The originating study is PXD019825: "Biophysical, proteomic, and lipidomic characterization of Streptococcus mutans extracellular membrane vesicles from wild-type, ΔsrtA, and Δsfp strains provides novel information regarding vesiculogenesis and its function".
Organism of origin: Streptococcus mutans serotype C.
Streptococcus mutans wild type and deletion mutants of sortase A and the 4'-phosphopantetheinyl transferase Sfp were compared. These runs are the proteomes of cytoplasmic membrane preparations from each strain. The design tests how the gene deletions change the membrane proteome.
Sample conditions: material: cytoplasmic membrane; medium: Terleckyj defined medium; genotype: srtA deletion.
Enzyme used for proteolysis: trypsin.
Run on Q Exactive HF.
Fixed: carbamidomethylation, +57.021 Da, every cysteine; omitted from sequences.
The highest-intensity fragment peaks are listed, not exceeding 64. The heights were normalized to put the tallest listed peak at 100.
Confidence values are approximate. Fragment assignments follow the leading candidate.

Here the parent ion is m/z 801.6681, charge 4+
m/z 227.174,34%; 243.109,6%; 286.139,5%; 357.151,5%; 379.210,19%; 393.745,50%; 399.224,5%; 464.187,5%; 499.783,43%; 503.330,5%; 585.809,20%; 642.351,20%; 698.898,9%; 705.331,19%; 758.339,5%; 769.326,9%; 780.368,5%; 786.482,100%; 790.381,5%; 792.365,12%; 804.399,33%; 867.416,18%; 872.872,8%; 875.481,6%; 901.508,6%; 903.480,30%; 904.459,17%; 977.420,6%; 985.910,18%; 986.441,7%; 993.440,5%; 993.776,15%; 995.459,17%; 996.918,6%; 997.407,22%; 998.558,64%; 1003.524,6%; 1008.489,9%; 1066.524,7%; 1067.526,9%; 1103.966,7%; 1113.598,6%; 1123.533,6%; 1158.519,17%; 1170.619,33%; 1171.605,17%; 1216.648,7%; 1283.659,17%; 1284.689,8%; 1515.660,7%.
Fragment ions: y4 = 503.330, y7 +PSV = 786.482, y7++ = 393.745, y8 +D = 901.508, y9 +P = 998.558, y9++ = 499.783, y10 +D = 1113.598, y11 +G = 1170.619, y11++ = 585.809, y12++ +I = 642.351, y13++ +I = 698.898, b3 +LQH = 379.210, b5 +YY = 705.331, b6 +V = 804.399, b7 +V = 903.480, b8 +Y = 1066.524, b15++ = 904.459, a7 = 875.481, internal LI = 227.174, internal QN = 243.109, internal IGD = 286.139, internal QNN = 357.151, internal IIGD = 399.224, b8 isotope = 1067.526
Candidate sequences: {"LQHYYVVYGSQNNQLIIGDPDPSVKVTR": "90%"}
Modifications: none
Formula: C144H223N39O44
Monoisotopic mass: 3202.6411 Da
Bonds covered: 13 of 27
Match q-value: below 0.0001
Source protein: Peptide cleavage/export ABC transporter (IGS65_006450, A0AAX1K0V4)
Taxon: Streptococcus mutans
Measured neutral mass: 3202.643 Da
Order not shown by the fragments: L1-H3, G9-L15, P22-V24, K25-R28